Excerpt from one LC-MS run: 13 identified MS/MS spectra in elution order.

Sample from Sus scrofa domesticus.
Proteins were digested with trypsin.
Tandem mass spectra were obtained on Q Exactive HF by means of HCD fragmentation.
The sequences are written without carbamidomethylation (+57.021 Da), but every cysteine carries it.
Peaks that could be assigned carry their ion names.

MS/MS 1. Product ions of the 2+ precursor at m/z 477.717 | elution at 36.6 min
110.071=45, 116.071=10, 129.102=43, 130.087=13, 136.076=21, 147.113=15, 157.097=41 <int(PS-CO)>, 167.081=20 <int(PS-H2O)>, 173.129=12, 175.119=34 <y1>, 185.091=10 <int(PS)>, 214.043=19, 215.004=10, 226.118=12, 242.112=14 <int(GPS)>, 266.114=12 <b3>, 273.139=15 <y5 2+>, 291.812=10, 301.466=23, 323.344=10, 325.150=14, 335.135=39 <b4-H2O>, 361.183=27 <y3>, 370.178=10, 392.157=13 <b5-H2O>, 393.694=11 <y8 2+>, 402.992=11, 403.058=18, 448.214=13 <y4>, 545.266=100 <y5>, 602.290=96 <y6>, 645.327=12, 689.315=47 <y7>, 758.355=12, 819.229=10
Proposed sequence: [-17.0265]-QGPSGPSGER [very strong]
Matched intensity: 60%; Backbone bonds with an ion: 7 of 9; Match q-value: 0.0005

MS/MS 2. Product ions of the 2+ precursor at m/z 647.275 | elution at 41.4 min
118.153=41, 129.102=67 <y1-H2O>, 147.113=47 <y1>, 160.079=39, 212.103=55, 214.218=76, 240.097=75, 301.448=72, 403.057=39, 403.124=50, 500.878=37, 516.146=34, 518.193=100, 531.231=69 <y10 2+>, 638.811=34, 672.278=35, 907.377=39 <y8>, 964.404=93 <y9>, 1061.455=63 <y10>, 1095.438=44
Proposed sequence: MTPGCEAEAEAK [strong]
Matched intensity: 34%; Backbone bonds with an ion: 4 of 11; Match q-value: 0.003

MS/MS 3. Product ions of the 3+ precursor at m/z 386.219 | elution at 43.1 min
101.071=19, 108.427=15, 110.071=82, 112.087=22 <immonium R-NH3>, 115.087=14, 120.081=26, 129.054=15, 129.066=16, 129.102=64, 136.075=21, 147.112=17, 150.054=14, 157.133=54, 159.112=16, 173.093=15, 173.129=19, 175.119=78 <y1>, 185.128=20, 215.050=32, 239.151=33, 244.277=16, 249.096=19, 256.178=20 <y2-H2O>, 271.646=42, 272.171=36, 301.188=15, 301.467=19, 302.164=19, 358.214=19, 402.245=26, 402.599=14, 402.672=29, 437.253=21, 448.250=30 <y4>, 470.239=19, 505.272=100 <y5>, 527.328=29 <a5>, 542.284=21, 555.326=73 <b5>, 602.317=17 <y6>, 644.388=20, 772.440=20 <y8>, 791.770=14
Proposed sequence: LRDLGPGSSVR [very strong]
Matched intensity: 32%; Backbone bonds with an ion: 5 of 10; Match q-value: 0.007

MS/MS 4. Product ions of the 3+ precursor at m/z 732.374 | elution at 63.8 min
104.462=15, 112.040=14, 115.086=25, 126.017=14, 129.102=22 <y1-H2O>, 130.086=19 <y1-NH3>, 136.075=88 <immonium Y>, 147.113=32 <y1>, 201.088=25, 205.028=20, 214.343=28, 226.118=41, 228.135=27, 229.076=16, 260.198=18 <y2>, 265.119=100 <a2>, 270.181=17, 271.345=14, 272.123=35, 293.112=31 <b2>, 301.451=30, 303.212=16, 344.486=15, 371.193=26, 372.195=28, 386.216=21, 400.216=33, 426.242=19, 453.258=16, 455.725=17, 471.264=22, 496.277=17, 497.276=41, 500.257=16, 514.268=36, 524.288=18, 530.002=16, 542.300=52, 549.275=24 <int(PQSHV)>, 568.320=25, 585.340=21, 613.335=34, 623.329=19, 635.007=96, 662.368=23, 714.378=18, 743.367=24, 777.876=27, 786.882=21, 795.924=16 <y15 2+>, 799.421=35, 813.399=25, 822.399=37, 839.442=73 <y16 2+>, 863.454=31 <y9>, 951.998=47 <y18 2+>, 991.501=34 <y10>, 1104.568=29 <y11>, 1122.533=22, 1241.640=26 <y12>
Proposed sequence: YEPQSHVLHIQGSTEASAIK [strong]
Matched intensity: 34%; Backbone bonds with an ion: 9 of 19; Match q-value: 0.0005

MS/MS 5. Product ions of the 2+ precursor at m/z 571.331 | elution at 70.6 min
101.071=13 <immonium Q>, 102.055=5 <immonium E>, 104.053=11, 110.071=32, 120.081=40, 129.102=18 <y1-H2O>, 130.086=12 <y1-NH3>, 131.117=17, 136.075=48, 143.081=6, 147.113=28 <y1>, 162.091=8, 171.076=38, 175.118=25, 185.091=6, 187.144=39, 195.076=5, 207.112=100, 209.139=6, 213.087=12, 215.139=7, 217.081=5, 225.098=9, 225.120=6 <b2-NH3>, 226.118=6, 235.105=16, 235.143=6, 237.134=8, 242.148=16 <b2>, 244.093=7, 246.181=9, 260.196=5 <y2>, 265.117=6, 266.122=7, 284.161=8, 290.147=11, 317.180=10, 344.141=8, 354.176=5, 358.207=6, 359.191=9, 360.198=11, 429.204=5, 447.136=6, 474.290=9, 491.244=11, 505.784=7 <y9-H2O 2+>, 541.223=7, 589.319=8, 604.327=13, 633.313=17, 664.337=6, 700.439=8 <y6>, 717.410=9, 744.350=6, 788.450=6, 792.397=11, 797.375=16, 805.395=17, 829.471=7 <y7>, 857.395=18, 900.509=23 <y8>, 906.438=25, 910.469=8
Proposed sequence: LQAEAQQLLK [strong]
Matched intensity: 17%; Backbone bonds with an ion: 5 of 9; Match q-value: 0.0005
Further peaks fit a co-eluting peptide: TLSHPQQMALLDQTK, 3+, precursor 570.96. Ions: b2 215.139, y4 491.244, y5 604.327, b6 664.337, y6 717.410, y7 788.450, b7 792.397

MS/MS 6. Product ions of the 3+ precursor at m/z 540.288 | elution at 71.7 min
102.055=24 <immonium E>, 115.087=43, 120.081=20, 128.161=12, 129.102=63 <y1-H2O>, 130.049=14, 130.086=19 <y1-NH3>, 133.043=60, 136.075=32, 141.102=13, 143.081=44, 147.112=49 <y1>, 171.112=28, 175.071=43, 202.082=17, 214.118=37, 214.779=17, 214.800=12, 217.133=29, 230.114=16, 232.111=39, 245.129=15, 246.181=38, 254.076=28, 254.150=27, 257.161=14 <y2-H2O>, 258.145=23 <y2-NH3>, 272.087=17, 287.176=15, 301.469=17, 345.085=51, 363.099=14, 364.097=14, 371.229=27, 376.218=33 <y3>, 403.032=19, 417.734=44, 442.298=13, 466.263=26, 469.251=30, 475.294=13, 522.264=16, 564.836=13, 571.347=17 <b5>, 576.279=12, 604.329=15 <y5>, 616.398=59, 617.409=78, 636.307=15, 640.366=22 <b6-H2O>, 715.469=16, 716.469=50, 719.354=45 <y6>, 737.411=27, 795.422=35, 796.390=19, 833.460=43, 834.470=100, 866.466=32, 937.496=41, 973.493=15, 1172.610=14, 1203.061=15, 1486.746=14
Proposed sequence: KITEVSLEDEVTQK [strong]
Matched intensity: 18%; Backbone bonds with an ion: 5 of 13; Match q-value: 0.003

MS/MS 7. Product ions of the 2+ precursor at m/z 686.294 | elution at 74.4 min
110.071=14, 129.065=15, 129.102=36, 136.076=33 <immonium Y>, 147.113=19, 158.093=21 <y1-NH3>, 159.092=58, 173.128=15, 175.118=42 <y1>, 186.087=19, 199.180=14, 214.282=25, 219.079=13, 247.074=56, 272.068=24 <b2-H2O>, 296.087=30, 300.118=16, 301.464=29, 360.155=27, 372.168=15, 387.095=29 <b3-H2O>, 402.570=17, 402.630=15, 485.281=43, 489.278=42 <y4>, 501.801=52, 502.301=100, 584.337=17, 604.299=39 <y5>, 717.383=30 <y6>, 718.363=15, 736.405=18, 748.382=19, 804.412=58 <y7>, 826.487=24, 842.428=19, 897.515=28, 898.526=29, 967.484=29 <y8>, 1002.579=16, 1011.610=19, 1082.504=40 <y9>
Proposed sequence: ECDYSIDSINR [very strong]
Matched intensity: 32%; Backbone bonds with an ion: 7 of 10; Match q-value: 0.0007
Further peaks fit a co-eluting peptide: DMLLANKVPAAAR, 2+, precursor 685.38. Ions: b2 247.074, b3 360.155, y5 485.281, y8 826.487, y9 897.515

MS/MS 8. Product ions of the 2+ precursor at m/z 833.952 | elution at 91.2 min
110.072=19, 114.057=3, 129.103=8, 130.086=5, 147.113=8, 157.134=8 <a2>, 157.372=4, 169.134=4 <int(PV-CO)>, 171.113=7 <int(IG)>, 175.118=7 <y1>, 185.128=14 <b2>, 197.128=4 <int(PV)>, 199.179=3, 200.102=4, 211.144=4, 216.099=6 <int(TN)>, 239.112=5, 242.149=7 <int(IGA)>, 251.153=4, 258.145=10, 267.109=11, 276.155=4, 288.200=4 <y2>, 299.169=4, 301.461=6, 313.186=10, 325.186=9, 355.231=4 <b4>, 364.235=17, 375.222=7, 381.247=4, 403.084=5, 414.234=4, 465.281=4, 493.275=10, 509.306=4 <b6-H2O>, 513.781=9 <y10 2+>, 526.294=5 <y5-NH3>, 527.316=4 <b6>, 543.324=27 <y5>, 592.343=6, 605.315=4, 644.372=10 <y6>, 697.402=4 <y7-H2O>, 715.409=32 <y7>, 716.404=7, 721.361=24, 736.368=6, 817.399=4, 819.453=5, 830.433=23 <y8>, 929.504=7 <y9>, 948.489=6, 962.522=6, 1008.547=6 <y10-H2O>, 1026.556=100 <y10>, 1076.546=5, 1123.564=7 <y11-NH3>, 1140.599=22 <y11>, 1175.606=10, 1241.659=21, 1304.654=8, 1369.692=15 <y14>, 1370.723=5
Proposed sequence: ALIGATNPVDATPGTIR [strong]
Matched intensity: 54%; Backbone bonds with an ion: 12 of 16; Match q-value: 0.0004
Further peaks fit a co-eluting peptide: LLHEVQELTTEVEK, 2+, precursor 834.45. Ions: y1 147.113, y2 276.155, b3 364.235, y3 375.222, b4 493.275, b5 592.343, y5 605.315, y8 948.489, b8 962.522, y9 1076.546, y10 1175.606, y11 1304.654

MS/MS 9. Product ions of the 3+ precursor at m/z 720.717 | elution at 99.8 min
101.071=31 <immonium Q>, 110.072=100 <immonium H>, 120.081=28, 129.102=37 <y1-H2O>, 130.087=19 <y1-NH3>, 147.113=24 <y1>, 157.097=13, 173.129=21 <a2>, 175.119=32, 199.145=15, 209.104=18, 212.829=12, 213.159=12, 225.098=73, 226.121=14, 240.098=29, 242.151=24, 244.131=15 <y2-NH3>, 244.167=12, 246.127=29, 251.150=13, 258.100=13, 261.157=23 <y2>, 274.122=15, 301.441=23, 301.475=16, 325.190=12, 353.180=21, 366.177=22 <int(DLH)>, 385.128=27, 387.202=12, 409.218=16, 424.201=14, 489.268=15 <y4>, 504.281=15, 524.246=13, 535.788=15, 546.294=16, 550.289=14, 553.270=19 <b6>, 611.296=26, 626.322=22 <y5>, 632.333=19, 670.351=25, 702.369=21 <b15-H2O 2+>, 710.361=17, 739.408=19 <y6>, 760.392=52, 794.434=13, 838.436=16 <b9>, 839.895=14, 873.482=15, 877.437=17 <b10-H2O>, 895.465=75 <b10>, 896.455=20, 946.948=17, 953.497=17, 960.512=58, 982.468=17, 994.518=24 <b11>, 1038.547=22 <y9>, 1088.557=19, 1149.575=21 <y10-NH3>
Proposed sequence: SLGSHAATLGVQLADLHLDNK [very strong]
Matched intensity: 39%; Backbone bonds with an ion: 10 of 20; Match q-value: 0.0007

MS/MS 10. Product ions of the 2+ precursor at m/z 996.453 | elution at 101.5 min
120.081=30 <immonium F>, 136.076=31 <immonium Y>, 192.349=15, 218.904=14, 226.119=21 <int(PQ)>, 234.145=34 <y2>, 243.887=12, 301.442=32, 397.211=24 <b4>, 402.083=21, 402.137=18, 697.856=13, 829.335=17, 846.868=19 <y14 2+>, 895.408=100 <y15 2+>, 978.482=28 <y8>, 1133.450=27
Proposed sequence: TTPPQQDMDGTYFLYSK [strong]
Matched intensity: 63%; Backbone bonds with an ion: 5 of 16; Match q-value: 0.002

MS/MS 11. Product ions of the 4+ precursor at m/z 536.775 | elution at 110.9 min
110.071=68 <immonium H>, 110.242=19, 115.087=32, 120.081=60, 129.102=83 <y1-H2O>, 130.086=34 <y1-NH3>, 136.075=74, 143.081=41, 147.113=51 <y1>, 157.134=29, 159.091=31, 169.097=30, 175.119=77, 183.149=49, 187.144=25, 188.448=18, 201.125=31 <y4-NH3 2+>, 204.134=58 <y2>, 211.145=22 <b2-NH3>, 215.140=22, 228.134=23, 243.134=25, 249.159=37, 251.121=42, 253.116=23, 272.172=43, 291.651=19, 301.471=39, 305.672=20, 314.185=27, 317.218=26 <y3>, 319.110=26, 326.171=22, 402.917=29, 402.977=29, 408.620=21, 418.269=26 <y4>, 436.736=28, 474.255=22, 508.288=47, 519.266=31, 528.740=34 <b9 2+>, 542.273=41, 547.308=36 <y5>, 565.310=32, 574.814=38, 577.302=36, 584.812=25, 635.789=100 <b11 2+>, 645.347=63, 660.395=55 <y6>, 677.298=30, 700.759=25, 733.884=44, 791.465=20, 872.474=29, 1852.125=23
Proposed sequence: KVCIDSEHSVDTLLETLGK [strong]
Matched intensity: 30%; Backbone bonds with an ion: 8 of 18; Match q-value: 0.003

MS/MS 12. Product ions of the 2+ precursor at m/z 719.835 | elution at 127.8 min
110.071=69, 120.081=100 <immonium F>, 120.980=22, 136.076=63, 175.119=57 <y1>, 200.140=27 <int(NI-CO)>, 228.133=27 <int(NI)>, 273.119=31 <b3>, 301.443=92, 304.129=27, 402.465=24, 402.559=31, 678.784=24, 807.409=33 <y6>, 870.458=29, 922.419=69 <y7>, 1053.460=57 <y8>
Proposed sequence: ASNIMDELFQDR [strong]
Matched intensity: 51%; Backbone bonds with an ion: 5 of 11; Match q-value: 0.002

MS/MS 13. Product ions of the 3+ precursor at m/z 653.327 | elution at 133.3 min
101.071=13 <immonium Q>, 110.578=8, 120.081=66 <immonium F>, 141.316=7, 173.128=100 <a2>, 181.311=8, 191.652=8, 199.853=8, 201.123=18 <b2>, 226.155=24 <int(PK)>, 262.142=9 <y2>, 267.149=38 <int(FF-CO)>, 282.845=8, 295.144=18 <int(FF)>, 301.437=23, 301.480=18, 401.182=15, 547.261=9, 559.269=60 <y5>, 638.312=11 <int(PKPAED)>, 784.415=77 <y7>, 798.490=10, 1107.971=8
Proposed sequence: SIQAAFFFFDPKPAEDK [strong]
Matched intensity: 77%; Backbone bonds with an ion: 4 of 16; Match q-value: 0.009